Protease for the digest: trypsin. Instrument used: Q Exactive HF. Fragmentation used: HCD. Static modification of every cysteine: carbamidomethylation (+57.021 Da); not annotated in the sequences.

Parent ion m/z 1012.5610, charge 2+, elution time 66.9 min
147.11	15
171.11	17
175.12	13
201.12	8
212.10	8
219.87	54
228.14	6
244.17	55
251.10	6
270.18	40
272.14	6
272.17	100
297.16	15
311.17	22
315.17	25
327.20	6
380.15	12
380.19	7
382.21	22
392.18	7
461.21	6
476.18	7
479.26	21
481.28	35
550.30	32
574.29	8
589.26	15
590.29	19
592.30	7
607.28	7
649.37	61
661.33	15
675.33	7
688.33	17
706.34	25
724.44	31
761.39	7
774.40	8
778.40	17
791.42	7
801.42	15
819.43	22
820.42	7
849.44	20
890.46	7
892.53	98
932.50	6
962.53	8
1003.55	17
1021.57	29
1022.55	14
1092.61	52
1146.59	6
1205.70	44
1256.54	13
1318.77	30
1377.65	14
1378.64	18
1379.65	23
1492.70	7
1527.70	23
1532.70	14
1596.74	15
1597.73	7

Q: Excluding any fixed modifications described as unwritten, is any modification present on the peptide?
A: No, none to report.

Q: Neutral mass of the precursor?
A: Using (m/z − 1.00728) × 2, the mass is 2023.107 Da.

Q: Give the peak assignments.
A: 147.11 [y1], 244.17 [y2], 724.44 [y7], 892.53 [y9], 1021.57 [y10], 1092.61 [y11], 1205.70 [y12], 1318.77 [y13], 228.14 [b3], 315.17 [b4], 607.28 [b6], 706.34 [b7], 819.43 [b8], 932.50 [b9], 1003.55 [b10], 297.16 [b4-H2O], 589.26 [b6-H2O], 688.33 [b7-H2O], 801.42 [b8-H2O], 171.11 [int GL], 201.12 [int LS], 212.10 [int PN], 251.10 [int SY], 270.18 [int VAV], 311.17 [int PNV], 380.15 [int SYE], 380.19 [int PAPN], 382.21 [int APNV], 392.18 [int YEV], 479.26 [int PAPNV], 481.28 [int PNVAV], 550.30 [int PAPNVA]

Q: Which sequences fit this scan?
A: GGLSYEVILAEPAPNVAVPK
Est. probability: 99%

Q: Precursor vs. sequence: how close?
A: Theoretical m/z 1012.5568; mass error +4.2 ppm.

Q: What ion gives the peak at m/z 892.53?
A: m/z 892.53 is y9: the last 9 residues (PAPNVAVPK), charge 1+.